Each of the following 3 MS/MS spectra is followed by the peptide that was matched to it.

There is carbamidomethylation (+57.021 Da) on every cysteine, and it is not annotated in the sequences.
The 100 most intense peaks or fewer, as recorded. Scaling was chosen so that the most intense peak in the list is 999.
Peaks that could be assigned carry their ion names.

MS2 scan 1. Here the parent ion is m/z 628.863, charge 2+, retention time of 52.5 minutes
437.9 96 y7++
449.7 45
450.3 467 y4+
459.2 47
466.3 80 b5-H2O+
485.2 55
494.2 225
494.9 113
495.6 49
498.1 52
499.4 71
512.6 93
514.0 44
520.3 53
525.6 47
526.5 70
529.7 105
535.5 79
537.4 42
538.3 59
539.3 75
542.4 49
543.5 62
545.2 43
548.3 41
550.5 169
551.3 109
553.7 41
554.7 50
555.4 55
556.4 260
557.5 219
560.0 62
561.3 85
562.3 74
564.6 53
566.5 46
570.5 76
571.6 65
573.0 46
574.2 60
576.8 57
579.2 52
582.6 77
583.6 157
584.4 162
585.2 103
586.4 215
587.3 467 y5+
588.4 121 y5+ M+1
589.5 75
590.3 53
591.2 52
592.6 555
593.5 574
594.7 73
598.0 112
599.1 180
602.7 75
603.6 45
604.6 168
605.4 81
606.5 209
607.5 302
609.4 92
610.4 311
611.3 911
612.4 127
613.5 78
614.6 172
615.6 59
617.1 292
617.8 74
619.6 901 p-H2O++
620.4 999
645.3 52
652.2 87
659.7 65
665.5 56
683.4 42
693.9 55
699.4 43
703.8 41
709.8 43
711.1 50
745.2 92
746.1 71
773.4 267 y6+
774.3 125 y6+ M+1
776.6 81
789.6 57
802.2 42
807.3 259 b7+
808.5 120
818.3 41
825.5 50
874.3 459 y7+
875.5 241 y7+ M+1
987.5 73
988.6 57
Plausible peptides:
  VGIITWHPTAR(+6.02): confident
Chemical formula: C52[13C]6H91N17O14
Bonds covered: 4 of 10
Measured neutral mass: 1255.711 Da

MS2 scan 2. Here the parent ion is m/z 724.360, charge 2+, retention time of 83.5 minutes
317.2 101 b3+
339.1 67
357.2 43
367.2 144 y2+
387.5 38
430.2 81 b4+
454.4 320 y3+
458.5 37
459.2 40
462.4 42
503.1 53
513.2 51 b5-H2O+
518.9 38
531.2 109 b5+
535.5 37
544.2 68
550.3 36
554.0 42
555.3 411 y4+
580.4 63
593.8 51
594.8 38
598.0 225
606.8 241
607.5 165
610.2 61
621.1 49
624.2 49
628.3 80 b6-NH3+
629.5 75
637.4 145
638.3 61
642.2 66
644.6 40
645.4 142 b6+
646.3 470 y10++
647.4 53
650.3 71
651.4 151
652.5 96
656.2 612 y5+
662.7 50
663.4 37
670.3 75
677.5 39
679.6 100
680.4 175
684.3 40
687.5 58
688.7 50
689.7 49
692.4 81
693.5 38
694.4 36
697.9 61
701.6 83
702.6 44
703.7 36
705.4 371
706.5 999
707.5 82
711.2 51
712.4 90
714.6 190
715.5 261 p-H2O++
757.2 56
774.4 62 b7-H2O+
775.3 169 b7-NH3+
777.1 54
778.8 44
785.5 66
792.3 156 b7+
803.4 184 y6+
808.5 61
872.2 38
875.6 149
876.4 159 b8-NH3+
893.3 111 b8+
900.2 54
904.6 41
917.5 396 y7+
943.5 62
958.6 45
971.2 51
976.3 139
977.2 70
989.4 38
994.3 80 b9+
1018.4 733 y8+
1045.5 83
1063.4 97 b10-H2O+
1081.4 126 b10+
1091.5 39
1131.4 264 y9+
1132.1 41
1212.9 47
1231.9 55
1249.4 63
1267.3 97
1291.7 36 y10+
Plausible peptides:
  GVCITNFTTSWR(+6.02): confident
Chemical formula: C57[13C]6H96N18O19S
Bonds covered: 9 of 11
Measured neutral mass: 1446.705 Da

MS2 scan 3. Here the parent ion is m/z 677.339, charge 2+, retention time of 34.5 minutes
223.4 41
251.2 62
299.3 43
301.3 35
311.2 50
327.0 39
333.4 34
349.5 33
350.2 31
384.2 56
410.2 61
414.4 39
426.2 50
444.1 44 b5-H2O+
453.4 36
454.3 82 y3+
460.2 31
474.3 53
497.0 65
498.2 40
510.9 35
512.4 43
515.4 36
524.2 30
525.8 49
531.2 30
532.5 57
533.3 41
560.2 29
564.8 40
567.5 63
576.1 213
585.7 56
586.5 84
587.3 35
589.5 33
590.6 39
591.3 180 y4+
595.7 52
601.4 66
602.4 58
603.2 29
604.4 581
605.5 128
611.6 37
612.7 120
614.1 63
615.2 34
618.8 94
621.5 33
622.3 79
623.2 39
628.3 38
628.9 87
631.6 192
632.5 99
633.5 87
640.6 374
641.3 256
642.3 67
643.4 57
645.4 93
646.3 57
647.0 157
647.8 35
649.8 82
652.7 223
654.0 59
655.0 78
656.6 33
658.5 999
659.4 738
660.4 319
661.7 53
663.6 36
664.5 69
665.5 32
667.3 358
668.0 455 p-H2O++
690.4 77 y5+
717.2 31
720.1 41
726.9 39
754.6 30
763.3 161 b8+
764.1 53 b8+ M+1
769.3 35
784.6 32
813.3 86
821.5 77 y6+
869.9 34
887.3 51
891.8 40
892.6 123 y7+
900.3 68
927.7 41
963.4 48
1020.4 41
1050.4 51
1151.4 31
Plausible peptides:
  TTTSAAMVHCLR(+6.02): confident
Chemical formula: C48[13C]6H94N18O18S2
Bonds covered: 5 of 11
Measured neutral mass: 1352.663 Da

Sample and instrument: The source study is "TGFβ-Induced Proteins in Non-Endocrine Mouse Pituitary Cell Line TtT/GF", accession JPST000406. The sample was taken from Mus musculus. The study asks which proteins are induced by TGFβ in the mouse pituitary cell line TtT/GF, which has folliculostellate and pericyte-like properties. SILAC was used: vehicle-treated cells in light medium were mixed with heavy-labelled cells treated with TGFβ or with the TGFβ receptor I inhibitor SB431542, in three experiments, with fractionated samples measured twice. Digested with trypsin. The measurements were made on LTQ Orbitrap. The fragment scans are low resolution (about ±0.5 m/z).